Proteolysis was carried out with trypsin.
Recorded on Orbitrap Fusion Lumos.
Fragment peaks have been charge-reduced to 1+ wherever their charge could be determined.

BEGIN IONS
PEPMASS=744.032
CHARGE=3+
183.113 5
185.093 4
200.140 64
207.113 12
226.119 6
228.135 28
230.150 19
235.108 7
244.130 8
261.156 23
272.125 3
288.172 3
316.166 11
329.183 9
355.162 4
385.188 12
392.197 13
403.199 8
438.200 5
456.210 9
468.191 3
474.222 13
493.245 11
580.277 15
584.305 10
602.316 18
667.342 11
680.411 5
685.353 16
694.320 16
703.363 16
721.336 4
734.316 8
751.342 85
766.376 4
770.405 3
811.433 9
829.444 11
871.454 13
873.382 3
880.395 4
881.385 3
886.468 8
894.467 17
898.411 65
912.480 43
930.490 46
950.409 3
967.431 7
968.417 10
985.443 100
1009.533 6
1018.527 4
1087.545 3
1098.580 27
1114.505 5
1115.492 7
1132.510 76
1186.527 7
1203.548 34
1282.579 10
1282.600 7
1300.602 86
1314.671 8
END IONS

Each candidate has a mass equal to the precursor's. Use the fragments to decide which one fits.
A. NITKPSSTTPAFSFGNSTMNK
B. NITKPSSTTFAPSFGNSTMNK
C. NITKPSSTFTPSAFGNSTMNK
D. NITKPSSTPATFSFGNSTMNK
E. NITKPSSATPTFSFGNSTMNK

Option A. Count the b and y ions that match: 16 for A, 13 for B, 10 for C, 13 for D and 12 for E.

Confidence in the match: confident, 99%
Peak annotations:
* 985.443 = y9
* 1300.602 = y12
* 751.342 = y7
* 1132.510 = y10
* 898.411 = y8
* 200.140 = a2
* 930.490 = b9
* 912.480 = b9-H2O
* 1203.548 = y11
* 228.135 = b2
* 1098.580 = b11
* 261.156 = y2
* 230.150 = internal TK
* 694.320 = y6
* 580.277 = y5
* 392.197 = y3
* 474.222 = internal PSSTT
* 207.113 = internal FS-CO
* 829.444 = b8
* 316.166 = internal PAF
* 493.245 = y4
* 1282.579 = y12-H2O
* 968.417 = y9-NH3
* 811.433 = b8-H2O
* 329.183 = b3
* 734.316 = y7-NH3
* 1314.671 = b13-H2O
* 244.130 = y2-NH3
* 403.199 = internal PAFS
* 235.108 = internal FS
* 1115.492 = y10-NH3
* 967.431 = y9-H2O
* 1186.527 = y11-NH3
* 1009.533 = b10-H2O
* 1114.505 = y10-H2O
* 880.395 = y8-H2O
* 185.093 = internal PS
* 881.385 = y8-NH3
* 272.125 = internal PSS